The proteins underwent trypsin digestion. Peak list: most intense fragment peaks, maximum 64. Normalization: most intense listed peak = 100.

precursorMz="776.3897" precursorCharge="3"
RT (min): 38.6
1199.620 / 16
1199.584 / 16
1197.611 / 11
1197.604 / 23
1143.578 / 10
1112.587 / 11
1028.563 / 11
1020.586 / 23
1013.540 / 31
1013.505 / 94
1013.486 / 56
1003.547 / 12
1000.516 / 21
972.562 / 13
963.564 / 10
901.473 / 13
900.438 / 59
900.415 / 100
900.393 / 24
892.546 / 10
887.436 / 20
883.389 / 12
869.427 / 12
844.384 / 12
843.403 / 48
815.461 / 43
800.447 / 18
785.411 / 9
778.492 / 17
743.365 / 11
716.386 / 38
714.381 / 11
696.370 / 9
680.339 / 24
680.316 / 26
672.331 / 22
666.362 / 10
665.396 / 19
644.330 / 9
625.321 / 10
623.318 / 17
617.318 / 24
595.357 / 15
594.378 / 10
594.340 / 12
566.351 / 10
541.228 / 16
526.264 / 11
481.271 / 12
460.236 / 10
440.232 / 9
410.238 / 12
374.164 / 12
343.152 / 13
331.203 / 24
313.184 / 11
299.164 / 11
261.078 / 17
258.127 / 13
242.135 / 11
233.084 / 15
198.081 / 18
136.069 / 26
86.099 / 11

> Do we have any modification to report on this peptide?
No, nothing to report.

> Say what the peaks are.
331.203: y3
623.318: y5
680.339: y6
843.403: y7
900.415: y8
1013.505: y9
1112.587: y10
1199.620: y11
672.331: b6
743.365: b7
887.436: b9
1000.516: b10
883.389: y8-NH3
869.427: b9-H2O
1197.604: b12-H2O
86.099: immonium L/I

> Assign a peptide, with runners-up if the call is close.
EMLQGLASGIQSVIGYGYEGVR, 99%
Likely interfering peptide: APLAQIAINAGYDGGVVVNEVQK, 3+, precursor 776.08. Ions: b7 665.396, y7 815.461, b10 963.564, b11 1020.586